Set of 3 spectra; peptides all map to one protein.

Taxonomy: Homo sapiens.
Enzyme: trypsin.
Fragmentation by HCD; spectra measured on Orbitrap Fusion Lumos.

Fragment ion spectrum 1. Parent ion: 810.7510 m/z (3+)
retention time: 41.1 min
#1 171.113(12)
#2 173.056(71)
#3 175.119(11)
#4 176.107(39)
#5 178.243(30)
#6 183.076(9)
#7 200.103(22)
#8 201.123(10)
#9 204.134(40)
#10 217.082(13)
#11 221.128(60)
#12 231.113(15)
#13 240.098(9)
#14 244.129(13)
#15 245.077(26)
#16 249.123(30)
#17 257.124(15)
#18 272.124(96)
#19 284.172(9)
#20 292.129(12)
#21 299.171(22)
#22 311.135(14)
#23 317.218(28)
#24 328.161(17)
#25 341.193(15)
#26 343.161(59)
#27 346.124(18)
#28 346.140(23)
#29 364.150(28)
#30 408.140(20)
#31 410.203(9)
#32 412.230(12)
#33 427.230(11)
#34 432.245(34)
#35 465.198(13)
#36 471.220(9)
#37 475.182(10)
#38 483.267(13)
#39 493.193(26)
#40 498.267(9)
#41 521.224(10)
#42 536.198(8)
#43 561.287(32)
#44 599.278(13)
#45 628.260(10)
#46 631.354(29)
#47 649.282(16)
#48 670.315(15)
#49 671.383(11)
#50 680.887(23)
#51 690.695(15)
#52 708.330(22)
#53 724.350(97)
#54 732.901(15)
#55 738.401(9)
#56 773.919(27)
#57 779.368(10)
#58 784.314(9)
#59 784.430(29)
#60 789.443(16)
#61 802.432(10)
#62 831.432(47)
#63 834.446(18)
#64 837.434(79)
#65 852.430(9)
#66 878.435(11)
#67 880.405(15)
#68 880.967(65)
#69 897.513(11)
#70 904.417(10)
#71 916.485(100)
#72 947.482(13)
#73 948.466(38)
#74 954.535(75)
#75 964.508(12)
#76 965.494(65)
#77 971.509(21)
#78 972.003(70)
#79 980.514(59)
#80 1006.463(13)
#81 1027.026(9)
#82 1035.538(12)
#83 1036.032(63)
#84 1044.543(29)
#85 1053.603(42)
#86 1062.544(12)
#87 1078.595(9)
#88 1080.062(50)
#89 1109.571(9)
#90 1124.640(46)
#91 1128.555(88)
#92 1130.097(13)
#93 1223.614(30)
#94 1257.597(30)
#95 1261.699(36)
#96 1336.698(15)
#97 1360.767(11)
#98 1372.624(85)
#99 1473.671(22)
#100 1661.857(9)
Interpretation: (carb)-EVAQQAVDADVHAVGISTLAAGHK (highly likely)
What each peak is: 284.17 y2; 341.19 y3; 412.23 y4; 483.27 y5; 784.43 y8; 897.51 y9; 954.54 y10; 1053.60 y11; 1124.64 y12; 1261.70 y13; 631.35 y13^2+; 1360.77 y14; 680.89 y14^2+; 738.40 y15^2+; 773.92 y16^2+; 1661.86 y17; 831.43 y17^2+; 880.97 y18^2+; 916.49 y19^2+; 980.51 y20^2+; 1044.54 y21^2+; 1080.06 y22^2+; 173.06 b1; 272.12 b2; 343.16 b3; 471.22 b4; 599.28 b5; 670.32 b6; 971.51 y20-18^2+; 972.00 y20-17^2+; 1035.54 y21-18^2+; 1036.03 y21-17^2+; 965.49 b19-18^2+; 244.13 a2; 171.11 internal-VA; 200.10 internal-AQ; 201.12 internal-IS; 257.12 internal-QQ; 299.17 internal-VAQ; 328.16 internal-AQQ; 427.23 internal-VAQQ

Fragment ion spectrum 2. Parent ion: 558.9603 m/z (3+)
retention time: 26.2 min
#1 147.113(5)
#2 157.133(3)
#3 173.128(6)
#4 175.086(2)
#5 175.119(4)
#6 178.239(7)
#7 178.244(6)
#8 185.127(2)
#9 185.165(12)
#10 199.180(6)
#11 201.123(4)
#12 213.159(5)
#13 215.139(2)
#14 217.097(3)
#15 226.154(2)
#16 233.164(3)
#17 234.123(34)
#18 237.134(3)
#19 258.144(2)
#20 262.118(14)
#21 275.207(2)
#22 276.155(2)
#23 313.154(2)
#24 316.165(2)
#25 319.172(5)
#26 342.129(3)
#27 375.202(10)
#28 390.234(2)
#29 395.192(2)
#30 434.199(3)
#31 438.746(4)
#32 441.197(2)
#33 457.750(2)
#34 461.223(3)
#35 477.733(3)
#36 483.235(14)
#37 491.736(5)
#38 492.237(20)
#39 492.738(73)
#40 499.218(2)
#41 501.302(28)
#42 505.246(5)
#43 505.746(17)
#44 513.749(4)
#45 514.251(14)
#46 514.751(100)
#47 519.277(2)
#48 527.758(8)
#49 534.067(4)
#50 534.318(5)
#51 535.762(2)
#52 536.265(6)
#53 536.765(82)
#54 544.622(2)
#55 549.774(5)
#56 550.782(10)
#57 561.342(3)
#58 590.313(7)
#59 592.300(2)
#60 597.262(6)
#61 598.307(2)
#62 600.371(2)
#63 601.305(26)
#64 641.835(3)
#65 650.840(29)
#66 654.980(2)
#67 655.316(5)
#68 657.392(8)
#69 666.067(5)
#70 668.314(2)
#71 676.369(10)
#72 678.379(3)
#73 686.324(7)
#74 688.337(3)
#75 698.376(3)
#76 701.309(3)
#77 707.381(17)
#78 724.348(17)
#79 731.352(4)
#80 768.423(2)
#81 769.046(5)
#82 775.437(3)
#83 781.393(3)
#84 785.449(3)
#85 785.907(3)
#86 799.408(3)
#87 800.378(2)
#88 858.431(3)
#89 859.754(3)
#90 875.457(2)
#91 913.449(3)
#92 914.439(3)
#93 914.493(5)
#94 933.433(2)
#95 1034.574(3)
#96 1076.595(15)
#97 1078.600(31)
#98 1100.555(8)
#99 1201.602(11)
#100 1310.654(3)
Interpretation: NFIVTGEEQGVPKEK (almost certain)
What each peak is: 147.11 y1; 276.16 y2; 501.30 y4; 600.37 y5; 657.39 y6; 785.45 y7; 914.49 y8; 457.75 y8^2+; 1100.56 y10; 550.78 y10^2+; 1201.60 y11; 601.31 y11^2+; 650.84 y12^2+; 707.38 y13^2+; 262.12 b2; 375.20 b3; 258.14 y2-18; 768.42 y7-17; 592.30 y11-18^2+; 641.84 y12-18^2+; 698.38 y13-18^2+; 234.12 a2

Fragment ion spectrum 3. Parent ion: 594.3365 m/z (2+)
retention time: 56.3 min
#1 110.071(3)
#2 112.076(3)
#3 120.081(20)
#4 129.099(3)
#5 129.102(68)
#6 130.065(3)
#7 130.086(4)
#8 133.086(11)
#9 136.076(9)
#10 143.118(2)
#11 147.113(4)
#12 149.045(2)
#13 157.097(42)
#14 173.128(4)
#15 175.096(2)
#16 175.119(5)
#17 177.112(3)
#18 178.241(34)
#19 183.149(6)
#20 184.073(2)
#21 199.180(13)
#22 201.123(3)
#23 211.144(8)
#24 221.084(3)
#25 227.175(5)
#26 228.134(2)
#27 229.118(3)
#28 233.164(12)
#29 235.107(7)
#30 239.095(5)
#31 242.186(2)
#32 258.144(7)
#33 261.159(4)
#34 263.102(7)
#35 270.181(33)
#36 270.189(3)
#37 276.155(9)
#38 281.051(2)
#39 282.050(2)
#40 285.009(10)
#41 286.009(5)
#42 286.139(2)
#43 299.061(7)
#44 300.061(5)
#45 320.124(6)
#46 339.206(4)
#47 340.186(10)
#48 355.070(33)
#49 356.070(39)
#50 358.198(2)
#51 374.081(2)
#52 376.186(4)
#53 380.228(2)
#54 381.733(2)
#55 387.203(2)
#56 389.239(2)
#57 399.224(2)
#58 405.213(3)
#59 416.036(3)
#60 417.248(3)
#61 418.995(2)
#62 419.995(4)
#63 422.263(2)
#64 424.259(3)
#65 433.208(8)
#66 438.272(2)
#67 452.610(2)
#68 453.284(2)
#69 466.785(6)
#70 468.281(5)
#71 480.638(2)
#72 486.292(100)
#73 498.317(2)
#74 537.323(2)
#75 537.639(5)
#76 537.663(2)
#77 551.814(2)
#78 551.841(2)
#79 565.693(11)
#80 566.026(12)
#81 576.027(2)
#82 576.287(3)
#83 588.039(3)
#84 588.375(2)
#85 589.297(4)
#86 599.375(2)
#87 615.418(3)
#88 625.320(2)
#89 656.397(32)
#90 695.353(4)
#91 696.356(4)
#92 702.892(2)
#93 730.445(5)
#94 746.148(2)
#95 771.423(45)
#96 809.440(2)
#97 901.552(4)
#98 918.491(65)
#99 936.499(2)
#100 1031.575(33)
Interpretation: (carb)-ILFDGIPLEK (highly likely)
What each peak is: 147.11 y1; 276.16 y2; 389.24 y3; 486.29 y4; 599.38 y5; 656.40 y6; 771.42 y7; 918.49 y8; 1031.58 y9; 157.10 b1; 270.18 b2; 417.25 b3; 589.30 b5; 130.09 y1-17; 258.14 y2-18; 468.28 y4-18; 129.10 a1; 242.19 a2; 183.15 internal-IP-28; 211.14 internal-IP; 233.16 internal-LF-28; 235.11 internal-FD-28; 261.16 internal-LF; 263.10 internal-FD; 286.14 internal-DGI; 320.12 internal-FDG; 340.19 internal-PLE; 376.19 internal-LFD; 433.21 internal-LFDG; 120.08 Imm-F

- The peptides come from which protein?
  Methylmalonyl-CoA mutase, mitochondrial (MMUT, P22033).

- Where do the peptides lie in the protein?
  ILFDGIPLEK (172-181), NFIVTGEEQGVPKEK (198-212), EVAQQAVDADVHAVGISTLAAGHK (656-679).

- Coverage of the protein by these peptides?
  Together they cover 49 out of 750 residues (7%).